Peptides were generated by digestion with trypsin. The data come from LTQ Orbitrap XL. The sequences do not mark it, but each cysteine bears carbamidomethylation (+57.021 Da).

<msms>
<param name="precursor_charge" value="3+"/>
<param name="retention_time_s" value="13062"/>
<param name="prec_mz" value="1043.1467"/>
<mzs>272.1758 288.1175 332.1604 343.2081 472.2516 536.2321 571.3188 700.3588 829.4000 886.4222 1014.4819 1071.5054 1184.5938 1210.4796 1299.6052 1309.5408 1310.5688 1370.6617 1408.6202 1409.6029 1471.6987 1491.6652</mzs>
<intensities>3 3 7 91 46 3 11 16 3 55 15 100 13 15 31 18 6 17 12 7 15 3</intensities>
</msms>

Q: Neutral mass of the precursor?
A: First m/z − 1.00728, then × 3: 3126.418 Da.

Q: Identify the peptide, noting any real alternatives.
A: WLQDTYNCEVVTFTADLGQGEEVEPAR
P(correct): 0.99

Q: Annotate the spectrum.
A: 343.21 (y_3), 472.25 (y_4), 571.32 (y_5), 700.36 (y_6), 829.40 (y_7), 886.42 (y_8), 1014.48 (y_9), 1071.51 (y_10), 1184.59 (y_11), 1299.61 (y_12), 1370.66 (y_13), 1471.70 (y_14), 1210.48 (b_9), 1309.54 (b_10), 1408.62 (b_11), 1491.67 (b_12-H2O), 272.18 (a_2), 288.12 (int(TAD))

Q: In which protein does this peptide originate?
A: Argininosuccinate synthase (argG, P59604), residues 23 to 49.

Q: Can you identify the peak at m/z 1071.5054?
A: m/z 1071.5054 = y_10; the last 10 residues (GQGEEVEPAR), charge 1+.

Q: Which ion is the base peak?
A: The ion y_10 gives the peak at m/z 1071.5054; it corresponds to the last 10 residues (GQGEEVEPAR), charge 1+.

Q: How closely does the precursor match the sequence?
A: That is an error of -1.8 ppm, since the calculated m/z is 1043.1486.